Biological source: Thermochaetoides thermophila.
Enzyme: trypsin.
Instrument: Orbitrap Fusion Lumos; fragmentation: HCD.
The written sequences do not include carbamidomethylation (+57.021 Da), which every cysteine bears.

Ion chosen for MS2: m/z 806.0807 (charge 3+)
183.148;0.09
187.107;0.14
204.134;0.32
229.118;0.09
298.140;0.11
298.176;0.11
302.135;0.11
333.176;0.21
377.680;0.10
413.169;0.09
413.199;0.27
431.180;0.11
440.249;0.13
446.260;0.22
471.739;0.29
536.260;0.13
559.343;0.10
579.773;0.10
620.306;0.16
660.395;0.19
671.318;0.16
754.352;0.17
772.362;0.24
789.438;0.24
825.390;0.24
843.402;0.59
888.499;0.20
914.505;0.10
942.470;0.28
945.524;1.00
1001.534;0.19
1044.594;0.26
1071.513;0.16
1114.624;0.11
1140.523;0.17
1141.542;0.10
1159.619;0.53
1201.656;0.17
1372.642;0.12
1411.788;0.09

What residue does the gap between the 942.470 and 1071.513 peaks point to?
Peak-to-peak difference 129.043; matches glutamate (E), residue mass 129.043.

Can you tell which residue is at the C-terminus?
Lysine (K)

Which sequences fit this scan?
TPVAACATAVESVDVGVETILEGK
Estimated confidence: 0.85
Other possibilities: PTVAACATAVESVDVGVETILEGK [0.15]
Two adjacent residues could be the other way round.

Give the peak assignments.
y9+: 945.524
b9+: 843.402
y11+: 1159.619
y2+: 204.134
b10+: 942.470
y10+: 1044.594
y7+: 789.438
b9-H2O+: 825.390
b8+: 772.362
y4+: 446.260
y3+: 333.176
y8+: 888.499
y6+: 660.395
b8-H2O+: 754.352
b12-H2O+: 1140.523
b7+: 671.318
b11+: 1071.513
y2-NH3+: 187.107
b5+: 440.249
b14+: 1372.642
int. SVD: 302.135
b3+: 298.176
int. ESVD: 431.180
y5+: 559.343
int. VE: 229.118

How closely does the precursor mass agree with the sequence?
Error 0.0 ppm vs. calculated m/z 806.0807.

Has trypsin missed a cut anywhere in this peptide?
No missed sites.

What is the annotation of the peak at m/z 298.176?
The identity of the m/z 298.176 peak is b3+: the first 3 residues (TPV), charge 1+.